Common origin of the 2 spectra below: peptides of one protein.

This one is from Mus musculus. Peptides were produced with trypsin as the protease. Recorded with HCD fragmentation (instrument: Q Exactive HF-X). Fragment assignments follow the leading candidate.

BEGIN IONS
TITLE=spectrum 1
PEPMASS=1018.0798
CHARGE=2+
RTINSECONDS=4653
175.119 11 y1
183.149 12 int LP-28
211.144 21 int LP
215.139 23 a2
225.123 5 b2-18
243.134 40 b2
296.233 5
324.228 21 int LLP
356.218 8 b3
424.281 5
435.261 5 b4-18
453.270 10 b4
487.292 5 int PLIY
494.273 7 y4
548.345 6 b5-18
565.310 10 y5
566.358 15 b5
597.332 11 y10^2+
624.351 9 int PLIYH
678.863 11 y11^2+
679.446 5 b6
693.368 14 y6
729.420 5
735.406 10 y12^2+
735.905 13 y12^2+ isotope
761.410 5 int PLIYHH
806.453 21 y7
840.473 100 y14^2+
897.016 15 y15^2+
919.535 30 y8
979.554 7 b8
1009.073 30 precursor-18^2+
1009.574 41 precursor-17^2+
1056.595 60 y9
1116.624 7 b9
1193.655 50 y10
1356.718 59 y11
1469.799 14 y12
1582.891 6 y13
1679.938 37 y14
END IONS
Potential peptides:
#1 ELLPLIYHHLLQAGYVR [0.99]

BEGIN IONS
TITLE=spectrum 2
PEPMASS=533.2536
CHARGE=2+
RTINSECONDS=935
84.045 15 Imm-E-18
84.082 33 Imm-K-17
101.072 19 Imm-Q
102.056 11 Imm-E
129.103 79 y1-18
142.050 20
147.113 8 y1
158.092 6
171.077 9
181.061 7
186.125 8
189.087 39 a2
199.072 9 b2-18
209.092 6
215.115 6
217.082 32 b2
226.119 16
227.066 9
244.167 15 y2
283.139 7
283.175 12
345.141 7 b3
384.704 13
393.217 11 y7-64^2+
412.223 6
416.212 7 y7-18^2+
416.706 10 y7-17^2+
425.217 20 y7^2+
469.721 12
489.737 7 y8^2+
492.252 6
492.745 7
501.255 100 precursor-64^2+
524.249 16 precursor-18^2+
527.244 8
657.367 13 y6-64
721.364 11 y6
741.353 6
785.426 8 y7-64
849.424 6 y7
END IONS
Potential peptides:
#1 SEQSSRM(ox)PK [0.99]

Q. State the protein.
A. Treacle protein (Tcof1, O08784).

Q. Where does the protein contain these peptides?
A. ELLPLIYHHLLQAGYVR (9-25), SEQSSRMPK (923-931).

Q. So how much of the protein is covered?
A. The peptides cover 26 of the 1320 residues, i.e. 2%.